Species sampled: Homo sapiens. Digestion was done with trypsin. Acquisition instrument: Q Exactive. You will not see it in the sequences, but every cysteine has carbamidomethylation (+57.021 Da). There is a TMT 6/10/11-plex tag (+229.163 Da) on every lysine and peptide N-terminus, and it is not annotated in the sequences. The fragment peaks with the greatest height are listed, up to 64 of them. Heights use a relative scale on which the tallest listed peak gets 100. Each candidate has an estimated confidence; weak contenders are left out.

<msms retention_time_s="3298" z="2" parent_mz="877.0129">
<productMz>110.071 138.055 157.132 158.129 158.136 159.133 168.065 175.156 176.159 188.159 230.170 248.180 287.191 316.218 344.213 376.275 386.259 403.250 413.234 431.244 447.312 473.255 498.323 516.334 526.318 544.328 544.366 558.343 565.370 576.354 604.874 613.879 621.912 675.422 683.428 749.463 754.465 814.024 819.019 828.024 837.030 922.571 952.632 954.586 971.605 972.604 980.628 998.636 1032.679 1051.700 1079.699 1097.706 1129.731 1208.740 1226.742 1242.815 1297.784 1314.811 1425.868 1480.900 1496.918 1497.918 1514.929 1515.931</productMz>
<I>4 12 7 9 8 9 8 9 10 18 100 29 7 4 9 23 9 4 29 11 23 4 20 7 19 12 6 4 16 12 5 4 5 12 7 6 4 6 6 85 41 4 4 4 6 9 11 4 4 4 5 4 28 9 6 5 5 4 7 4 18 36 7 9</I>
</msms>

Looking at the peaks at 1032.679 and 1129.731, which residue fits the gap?
The residue mass of proline (P) is 97.053, which matches the gap of 97.052.

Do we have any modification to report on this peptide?
Yes. On the peptide: phosphorylation on S3.

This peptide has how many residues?
Residue count: 10.

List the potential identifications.
GGS(+79.97)LPKVEAK
Estimated confidence: 99%
Also possible: none

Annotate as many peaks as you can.
376.275 is y1; 447.312 is y2; 576.354 is y3; 675.422 is y4; 1032.679 is y5; 1129.731 is y6; 565.370 is y6^2; 1242.815 is y7; 621.912 is y7^2; 287.191 is b1; 344.213 is b2; 558.343 is y3-18; 413.234 is b3-98; 526.318 is b4-98; 980.628 is b6-98; 1079.699 is b7-98; 1208.740 is b8-98; 604.874 is b8-98^2; 316.218 is a2; 828.024 is p-98^2; 683.428 is int PKVE; 754.465 is int PKVEA; 230.170 is cleaved tag